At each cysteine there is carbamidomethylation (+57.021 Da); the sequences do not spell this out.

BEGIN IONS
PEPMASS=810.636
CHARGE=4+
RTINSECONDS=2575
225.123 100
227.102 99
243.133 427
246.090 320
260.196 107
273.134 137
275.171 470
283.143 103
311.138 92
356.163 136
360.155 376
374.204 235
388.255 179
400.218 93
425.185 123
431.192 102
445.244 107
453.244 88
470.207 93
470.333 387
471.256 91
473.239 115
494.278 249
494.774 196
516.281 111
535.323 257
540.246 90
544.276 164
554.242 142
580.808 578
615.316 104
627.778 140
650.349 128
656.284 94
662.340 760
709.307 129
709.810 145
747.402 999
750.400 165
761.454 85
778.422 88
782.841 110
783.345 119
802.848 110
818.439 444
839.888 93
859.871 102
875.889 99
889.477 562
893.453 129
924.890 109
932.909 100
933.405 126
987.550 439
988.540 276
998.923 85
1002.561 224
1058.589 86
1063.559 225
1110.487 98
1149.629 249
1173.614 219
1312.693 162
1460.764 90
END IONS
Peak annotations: 275.171 y3 +AGK, 388.255 y4 +I, 535.323 y5 +F, 650.349 y6 +D, 747.402 y7 +P, 374.204 y7++, 818.439 y8 +A, 889.477 y9 +A, 445.244 y9++, 1002.561 y10 +L, 1149.629 y11 +F, 1312.693 y12 +Y, 243.133 b2 +EI, 225.123 b2-H2O, 356.163 b3-H2O, 470.207 b4-H2O, 656.284 b5-H2O, 1110.487 b18-H2O++, 360.155 int. PDF, 431.192 int. APDF, 473.239 int. PDFI, 544.276 int. PDFIA
Likeliest peptide: EIMNWGSYMHSHGLHFYFLAAPDFIAGK
Probability: 0.90
Modifications: none
Chemical formula: C153H211N37O38S2
Share of listed intensity explained: 44%
Cleavages seen: 11 of 27
Protein match: F420-non-reducing hydrogenase subunit A (mvhA, Q50783)
Position in protein: 96-123
Measured neutral mass: 3238.515 Da

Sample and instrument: Sample details: organism: SEM1b microbial consortium (Ruminiclostridium thermocellum, Coprothermobacter proteolyticus, Methanothermobacter thermautotrophicus and others); material: cells from culture; medium: spruce cellulose medium; time: 18 h. The protease used was trypsin. Mass spectrometer Q Exactive, fragmentation HCD.